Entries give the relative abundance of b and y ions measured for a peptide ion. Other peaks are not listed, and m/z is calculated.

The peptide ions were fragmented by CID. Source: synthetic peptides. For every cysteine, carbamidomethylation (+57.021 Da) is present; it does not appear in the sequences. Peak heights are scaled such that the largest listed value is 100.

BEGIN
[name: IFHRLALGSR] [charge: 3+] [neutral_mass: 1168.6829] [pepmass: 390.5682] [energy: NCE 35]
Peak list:
mass=261.160, height=11.0 [b2]
mass=262.151, height=2.0 [y2]
mass=277.664, height=2.0 [b4++]
mass=319.172, height=8.0 [y3]
mass=334.206, height=5.0 [b5++]
mass=369.724, height=19.0 [b6++]
mass=398.219, height=1.0 [b3]
mass=426.266, height=7.0 [b7++]
mass=432.257, height=10.0 [y4]
mass=455.272, height=100.0 [y8++]
mass=503.294, height=4.0 [y5]
mass=528.807, height=53.0 [y9++]
mass=616.378, height=1.0 [y6]
END

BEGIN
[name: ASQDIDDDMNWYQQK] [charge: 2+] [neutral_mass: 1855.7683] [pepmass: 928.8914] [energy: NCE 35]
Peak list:
mass=275.171, height=3.5 [y2]
mass=402.162, height=10.6 [b4]
mass=403.230, height=16.5 [y3]
mass=499.232, height=3.5 [y7++]
mass=515.246, height=17.7 [b5]
mass=556.745, height=2.4 [y8++]
mass=566.293, height=69.4 [y4]
mass=630.273, height=9.4 [b6]
mass=671.772, height=2.4 [y10++]
mass=728.314, height=2.4 [y11++]
mass=745.300, height=10.6 [b7]
mass=752.373, height=47.1 [y5]
mass=849.857, height=22.4 [y13++]
mass=860.327, height=9.4 [b8]
mass=866.416, height=55.3 [y6]
mass=893.373, height=8.2 [y14++]
mass=991.367, height=15.3 [b9]
mass=997.456, height=24.7 [y7]
mass=1105.410, height=20.0 [b10]
mass=1112.483, height=27.1 [y8]
mass=1227.510, height=37.6 [y9]
mass=1291.490, height=43.5 [b11]
mass=1342.537, height=100.0 [y10]
mass=1454.553, height=23.5 [b12]
mass=1455.621, height=18.8 [y11]
mass=1570.648, height=18.8 [y12]
mass=1582.611, height=15.3 [b13]
mass=1710.670, height=10.6 [b14]
END

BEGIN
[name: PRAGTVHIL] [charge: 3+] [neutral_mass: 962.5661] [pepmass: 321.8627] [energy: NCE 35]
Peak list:
mass=132.102, height=12.0 [y1]
mass=191.614, height=1.0 [b4++]
mass=242.137, height=3.0 [b5++]
mass=245.186, height=12.0 [y2]
mass=254.161, height=3.0 [b2]
mass=291.672, height=4.0 [b6++]
mass=360.201, height=100.0 [b7++]
mass=382.245, height=4.0 [y3]
mass=416.743, height=34.0 [b8++]
mass=433.764, height=4.0 [y8++]
mass=481.313, height=4.0 [y4]
mass=483.267, height=2.0 [b5]
mass=582.336, height=10.0 [b6]
END

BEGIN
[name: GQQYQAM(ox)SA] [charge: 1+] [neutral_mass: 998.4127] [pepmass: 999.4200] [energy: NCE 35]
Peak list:
mass=314.146, height=1.0 [b3]
mass=324.122, height=2.0 [y3]
mass=395.159, height=3.0 [y4]
mass=477.209, height=5.0 [b4]
mass=523.218, height=20.0 [y5]
mass=605.268, height=27.0 [b5]
mass=676.305, height=48.0 [b6]
mass=686.281, height=26.0 [y6]
mass=814.340, height=32.0 [y7]
mass=823.340, height=100.0 [b7]
mass=910.372, height=90.0 [b8]
END

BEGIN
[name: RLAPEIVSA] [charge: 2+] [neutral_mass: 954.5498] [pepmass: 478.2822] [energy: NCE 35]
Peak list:
mass=177.087, height=25.0 [y2]
mass=276.155, height=7.0 [y3]
mass=341.230, height=7.0 [b3]
mass=389.239, height=2.0 [y4]
mass=390.242, height=42.0 [b7++]
mass=433.758, height=100.0 [b8++]
mass=567.325, height=3.0 [b5]
mass=615.335, height=4.0 [y6]
mass=680.409, height=23.0 [b6]
mass=779.477, height=67.0 [b7]
END

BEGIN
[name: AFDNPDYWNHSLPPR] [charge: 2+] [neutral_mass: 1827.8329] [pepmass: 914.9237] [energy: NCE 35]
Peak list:
mass=334.140, height=3.0 [b3]
mass=369.224, height=70.0 [y3]
mass=448.183, height=6.0 [b4]
mass=482.309, height=11.0 [y4]
mass=545.235, height=1.0 [b5]
mass=569.341, height=23.0 [y5]
mass=585.296, height=8.0 [y9++]
mass=642.810, height=6.0 [y10++]
mass=660.262, height=9.0 [b6]
mass=691.336, height=36.0 [y11++]
mass=706.399, height=22.0 [y6]
mass=730.815, height=3.0 [b12++]
mass=748.357, height=64.0 [y12++]
mass=779.341, height=1.0 [b13++]
mass=805.871, height=28.0 [y13++]
mass=820.442, height=31.0 [y7]
mass=823.326, height=7.0 [b7]
mass=879.405, height=7.0 [y14++]
mass=1006.522, height=40.0 [y8]
mass=1009.405, height=7.0 [b8]
mass=1123.448, height=8.0 [b9]
mass=1169.585, height=48.0 [y9]
mass=1260.507, height=20.0 [b10]
mass=1284.612, height=8.0 [y10]
mass=1347.539, height=14.0 [b11]
mass=1381.665, height=39.0 [y11]
mass=1460.623, height=100.0 [b12]
mass=1495.708, height=2.0 [y12]
mass=1557.676, height=2.0 [b13]
mass=1610.735, height=3.0 [y13]
mass=1654.729, height=1.0 [b14]
END

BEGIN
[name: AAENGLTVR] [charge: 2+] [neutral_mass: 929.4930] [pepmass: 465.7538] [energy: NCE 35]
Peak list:
mass=143.081, height=19.0 [b2]
mass=175.119, height=26.0 [y1]
mass=244.663, height=1.0 [y4++]
mass=272.124, height=16.0 [b3]
mass=273.174, height=3.0 [y5++]
mass=274.187, height=25.0 [y2]
mass=330.195, height=4.0 [y6++]
mass=375.235, height=100.0 [y3]
mass=386.167, height=40.0 [b4]
mass=394.717, height=57.0 [y7++]
mass=430.235, height=18.0 [y8++]
mass=443.188, height=23.0 [b5]
mass=488.319, height=27.0 [y4]
mass=545.341, height=53.0 [y5]
mass=556.273, height=14.0 [b6]
mass=657.320, height=6.0 [b7]
mass=659.383, height=71.0 [y6]
mass=756.389, height=7.0 [b8]
mass=788.426, height=53.0 [y7]
mass=859.463, height=1.0 [y8]
END

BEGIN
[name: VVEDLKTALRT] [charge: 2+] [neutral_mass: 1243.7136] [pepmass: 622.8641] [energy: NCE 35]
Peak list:
mass=199.144, height=14.0 [b2]
mass=276.167, height=9.0 [y2]
mass=328.187, height=9.0 [b3]
mass=342.700, height=1.0 [b6++]
mass=345.219, height=4.0 [y6++]
mass=389.251, height=13.0 [y3]
mass=393.224, height=5.0 [b7++]
mass=401.761, height=19.0 [y7++]
mass=443.214, height=29.0 [b4]
mass=459.274, height=20.0 [y8++]
mass=460.288, height=28.0 [y4]
mass=485.284, height=4.0 [b9++]
mass=523.796, height=94.0 [y9++]
mass=556.298, height=25.0 [b5]
mass=561.336, height=100.0 [y5]
mass=563.335, height=80.0 [b10++]
mass=573.330, height=58.0 [y10++]
mass=684.393, height=6.0 [b6]
mass=689.430, height=68.0 [y6]
mass=785.440, height=13.0 [b7]
mass=802.515, height=51.0 [y7]
mass=856.477, height=7.0 [b8]
mass=917.541, height=29.0 [y8]
mass=969.562, height=8.0 [b9]
mass=1046.584, height=49.0 [y9]
END

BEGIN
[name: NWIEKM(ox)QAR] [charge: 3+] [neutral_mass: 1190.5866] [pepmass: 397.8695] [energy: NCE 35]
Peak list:
mass=261.129, height=1.4 [y4++]
mass=301.130, height=30.6 [b2]
mass=325.176, height=2.8 [y5++]
mass=336.179, height=1.4 [b5++]
mass=374.215, height=1.4 [y3]
mass=389.697, height=16.7 [y6++]
mass=414.214, height=4.2 [b3]
mass=446.239, height=100.0 [y7++]
mass=539.279, height=6.9 [y8++]
END

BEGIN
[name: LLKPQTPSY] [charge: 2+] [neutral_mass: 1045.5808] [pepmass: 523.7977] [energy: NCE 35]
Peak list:
mass=182.081, height=4.0 [y1]
mass=227.175, height=23.0 [b2]
mass=269.113, height=3.0 [y2]
mass=355.270, height=11.0 [b3]
mass=366.166, height=42.0 [y3]
mass=389.745, height=2.0 [b7++]
mass=410.714, height=1.0 [y7++]
mass=433.261, height=9.0 [b8++]
mass=467.214, height=14.0 [y4]
mass=580.382, height=11.0 [b5]
mass=681.429, height=45.0 [b6]
mass=692.325, height=68.0 [y6]
mass=778.482, height=1.0 [b7]
mass=820.420, height=100.0 [y7]
mass=865.514, height=13.0 [b8]
mass=933.504, height=4.0 [y8]
END